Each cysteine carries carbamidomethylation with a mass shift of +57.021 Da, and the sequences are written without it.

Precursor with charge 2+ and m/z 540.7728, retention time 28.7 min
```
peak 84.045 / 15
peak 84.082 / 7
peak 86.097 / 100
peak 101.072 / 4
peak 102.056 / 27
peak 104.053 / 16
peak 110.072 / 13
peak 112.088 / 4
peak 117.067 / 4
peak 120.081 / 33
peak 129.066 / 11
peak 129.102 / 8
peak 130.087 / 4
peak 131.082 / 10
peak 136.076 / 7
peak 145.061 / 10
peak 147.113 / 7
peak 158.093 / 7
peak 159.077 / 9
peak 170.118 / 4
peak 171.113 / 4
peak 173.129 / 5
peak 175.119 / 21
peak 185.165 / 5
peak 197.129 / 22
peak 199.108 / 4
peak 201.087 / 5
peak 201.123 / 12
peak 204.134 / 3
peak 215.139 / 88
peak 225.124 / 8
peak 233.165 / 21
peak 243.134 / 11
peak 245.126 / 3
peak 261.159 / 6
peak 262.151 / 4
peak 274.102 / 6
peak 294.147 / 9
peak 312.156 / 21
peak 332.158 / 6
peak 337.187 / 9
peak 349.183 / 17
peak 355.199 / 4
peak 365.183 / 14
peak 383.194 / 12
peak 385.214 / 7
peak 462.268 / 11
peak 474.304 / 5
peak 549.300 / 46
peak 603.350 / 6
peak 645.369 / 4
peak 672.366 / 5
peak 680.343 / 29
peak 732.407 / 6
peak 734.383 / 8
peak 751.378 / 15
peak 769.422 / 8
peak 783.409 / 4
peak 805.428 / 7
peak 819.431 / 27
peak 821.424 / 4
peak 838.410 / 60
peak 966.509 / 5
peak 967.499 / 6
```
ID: EISAMSISSR
How sure: 99%
Modifications: none
Elemental formula: C43H77N13O17S
Backbone bonds with an ion: 8 of 9
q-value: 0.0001
Neutral mass: 1079.531 Da
Stretches of unproven order: E1-I2
Matched peaks:
```
peak 84.045 / 15 = imm E-H2O
peak 84.082 / 7 = n/a
peak 86.097 / 100 = imm L/I
peak 101.072 / 4 = n/a
peak 102.056 / 27 = a1
peak 104.053 / 16 = imm M
peak 110.072 / 13 = n/a
peak 112.088 / 4 = imm R-NH3
peak 117.067 / 4 = n/a
peak 120.081 / 33 = n/a
peak 129.066 / 11 = n/a
peak 129.102 / 8 = n/a
peak 130.087 / 4 = n/a
peak 131.082 / 10 = int. SA-CO
peak 136.076 / 7 = n/a
peak 145.061 / 10 = n/a
peak 147.113 / 7 = n/a
peak 158.093 / 7 = y1-NH3
peak 159.077 / 9 = int. SA
peak 170.118 / 4 = n/a
peak 171.113 / 4 = n/a
peak 173.129 / 5 = int. IS-CO
peak 175.119 / 21 = y1
peak 185.165 / 5 = n/a
peak 197.129 / 22 = n/a
peak 199.108 / 4 = n/a
peak 201.087 / 5 = n/a
peak 201.123 / 12 = int. IS
peak 204.134 / 3 = n/a
peak 215.139 / 88 = a2
peak 225.124 / 8 = b2-H2O
peak 233.165 / 21 = n/a
peak 243.134 / 11 = b2
peak 245.126 / 3 = y2-NH3
peak 261.159 / 6 = n/a
peak 262.151 / 4 = y2
peak 274.102 / 6 = n/a
peak 294.147 / 9 = n/a
peak 312.156 / 21 = b3-H2O
peak 332.158 / 6 = y3-NH3
peak 337.187 / 9 = n/a
peak 349.183 / 17 = y3
peak 355.199 / 4 = n/a
peak 365.183 / 14 = n/a
peak 383.194 / 12 = b4-H2O
peak 385.214 / 7 = n/a
peak 462.268 / 11 = y4
peak 474.304 / 5 = n/a
peak 549.300 / 46 = y5
peak 603.350 / 6 = n/a
peak 645.369 / 4 = n/a
peak 672.366 / 5 = n/a
peak 680.343 / 29 = y6
peak 732.407 / 6 = n/a
peak 734.383 / 8 = n/a
peak 751.378 / 15 = y7
peak 769.422 / 8 = n/a
peak 783.409 / 4 = n/a
peak 805.428 / 7 = n/a
peak 819.431 / 27 = n/a
peak 821.424 / 4 = n/a
peak 838.410 / 60 = y8
peak 966.509 / 5 = n/a
peak 967.499 / 6 = n/a
```

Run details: Digestion was done with trypsin. Tandem mass spectra were obtained by HCD.